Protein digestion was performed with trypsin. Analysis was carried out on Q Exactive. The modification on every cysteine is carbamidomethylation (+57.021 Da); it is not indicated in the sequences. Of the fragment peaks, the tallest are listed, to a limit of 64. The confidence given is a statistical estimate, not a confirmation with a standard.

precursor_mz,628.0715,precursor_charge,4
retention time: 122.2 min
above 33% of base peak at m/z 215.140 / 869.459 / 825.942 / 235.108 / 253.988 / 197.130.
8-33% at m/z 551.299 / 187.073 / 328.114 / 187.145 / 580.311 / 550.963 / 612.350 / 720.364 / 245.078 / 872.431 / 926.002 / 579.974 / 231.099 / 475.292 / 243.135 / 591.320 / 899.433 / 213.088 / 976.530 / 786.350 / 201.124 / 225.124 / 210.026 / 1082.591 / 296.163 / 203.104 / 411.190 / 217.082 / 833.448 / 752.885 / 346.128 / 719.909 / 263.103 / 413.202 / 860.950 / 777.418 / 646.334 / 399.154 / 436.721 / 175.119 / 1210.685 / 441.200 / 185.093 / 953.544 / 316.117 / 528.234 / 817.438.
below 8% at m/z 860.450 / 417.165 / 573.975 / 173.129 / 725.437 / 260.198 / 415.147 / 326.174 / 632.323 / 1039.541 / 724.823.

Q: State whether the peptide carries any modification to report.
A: No reportable modification.

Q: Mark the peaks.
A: 173.13 is internal-LS-CO | 185.09 is internal-SP | 187.07 is internal-AD | 201.12 is internal-LS | 203.10 is internal-ET-CO | 213.09 is internal-PD | 215.14 is a2 | 217.08 is internal-DE-CO | 225.12 is b2-H2O | 231.10 is internal-ET | 243.14 is b2 | 245.08 is internal-DE | 296.16 is b3-H2O | 316.12 is internal-ADE | 328.11 is internal-PDD | 346.13 is internal-DET | 411.19 is b4-H2O | 413.20 is internal-LSPD | 415.15 is internal-SPDD | 417.17 is internal-ADET | 441.20 is internal-PDDL | 475.29 is y4 | 550.96 is y14^3 | 551.30 is y14^3 M+1 | 579.97 is y15^3 | 580.31 is y15^3 M+1 | 612.35 is y5 | 719.91 is y12^2 | 725.44 is y6 | 777.42 is y13^2 | 817.44 is y14-NH3^2 | 825.94 is y14^2 | 860.45 is y15-H2O^2 | 860.95 is y15-NH3^2 | 869.46 is y15^2 | 926.00 is y16^2 | 953.54 is y8 | 976.53 is y17^2 | 1082.59 is y9 | 1210.69 is y10

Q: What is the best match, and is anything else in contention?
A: EIADETLSPDDLKEDLIHSLQK
Confidence in the match: near certain

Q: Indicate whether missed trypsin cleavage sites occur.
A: Missed cleavages: 1; C-terminal to K13.

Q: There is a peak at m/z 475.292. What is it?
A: The ion at m/z 475.292 is y4, corresponding to the last 4 residues (SLQK), charge 1+.

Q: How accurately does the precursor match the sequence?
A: The theoretical m/z is 628.0722, which gives an error of -1.0 ppm.